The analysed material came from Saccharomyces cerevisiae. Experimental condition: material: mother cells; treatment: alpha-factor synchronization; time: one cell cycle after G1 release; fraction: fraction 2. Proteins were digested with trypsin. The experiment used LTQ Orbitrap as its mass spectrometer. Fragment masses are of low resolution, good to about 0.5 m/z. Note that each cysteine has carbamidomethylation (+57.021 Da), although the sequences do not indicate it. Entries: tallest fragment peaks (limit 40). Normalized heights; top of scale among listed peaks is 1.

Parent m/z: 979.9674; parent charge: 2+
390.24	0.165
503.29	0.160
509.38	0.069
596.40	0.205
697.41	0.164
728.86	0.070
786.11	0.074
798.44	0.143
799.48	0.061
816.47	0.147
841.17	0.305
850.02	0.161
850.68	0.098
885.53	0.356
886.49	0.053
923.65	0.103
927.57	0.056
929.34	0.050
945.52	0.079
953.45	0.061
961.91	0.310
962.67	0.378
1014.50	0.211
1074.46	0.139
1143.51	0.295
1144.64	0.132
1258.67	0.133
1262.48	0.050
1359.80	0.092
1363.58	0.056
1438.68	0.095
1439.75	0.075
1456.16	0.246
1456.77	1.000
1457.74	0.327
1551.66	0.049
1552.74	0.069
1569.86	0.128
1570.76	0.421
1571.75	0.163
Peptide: IFQNPTDEESTTSLNEK[Label:13C(6)] (high)
Modifications: a heavy SILAC label on K17
Molecular formula: C76[13C]6H129N21O34
Bonds covered: 12 of 16
Taxon: Saccharomyces cerevisiae
Precursor neutral mass: 1957.920 Da
Residues the ladder does not order: S10-T11, L14-K17
Annotation:
m/z 503.29: b4
m/z 509.38: y4
m/z 596.40: y5
m/z 697.41: y6
m/z 728.86: y13++
m/z 786.11: y14++
m/z 798.44: y7 or b7-H2O
m/z 816.47: b7
m/z 841.17: y15-H2O++
m/z 850.02: y15++
m/z 885.53: y8
m/z 886.49: y8 isotope
m/z 923.65: y16++
m/z 927.57: b8-H2O
m/z 945.52: b8
m/z 1014.50: y9
m/z 1074.46: b9
m/z 1143.51: y10 or b10-H2O
m/z 1258.67: y11
m/z 1262.48: b11
m/z 1359.80: y12
m/z 1363.58: b12
m/z 1438.68: y13-H2O
m/z 1456.77: y13
m/z 1457.74: y13 isotope
m/z 1552.74: y14-H2O
m/z 1570.76: y14
m/z 1571.75: y14 isotope